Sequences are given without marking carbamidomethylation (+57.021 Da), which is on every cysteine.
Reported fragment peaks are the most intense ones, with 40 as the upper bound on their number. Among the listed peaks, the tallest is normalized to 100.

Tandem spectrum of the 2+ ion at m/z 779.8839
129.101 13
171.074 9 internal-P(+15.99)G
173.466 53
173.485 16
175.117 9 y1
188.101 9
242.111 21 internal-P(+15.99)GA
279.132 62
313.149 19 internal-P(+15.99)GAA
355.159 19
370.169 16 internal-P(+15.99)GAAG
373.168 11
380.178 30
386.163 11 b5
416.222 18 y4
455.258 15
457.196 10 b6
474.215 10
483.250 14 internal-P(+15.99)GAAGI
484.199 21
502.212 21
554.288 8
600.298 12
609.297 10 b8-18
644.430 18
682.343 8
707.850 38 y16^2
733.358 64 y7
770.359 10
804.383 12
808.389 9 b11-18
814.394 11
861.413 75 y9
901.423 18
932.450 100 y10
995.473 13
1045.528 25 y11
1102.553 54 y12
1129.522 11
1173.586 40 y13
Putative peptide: GSP(+15.99)GAAGIAGAP(+15.99)GFP(+15.99)GAR
ID confidence: 0.70
Observed mass: 1557.753 Da

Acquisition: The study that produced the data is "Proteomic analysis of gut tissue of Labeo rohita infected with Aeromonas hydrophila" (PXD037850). The biological material was derived from Labeo rohita. Sample details: material: intestine tissue; treatment: vehicle (PBS injection); time: 48 hours post infection. Digestion: trypsin. MS/MS on Orbitrap Fusion, fragmentation by HCD.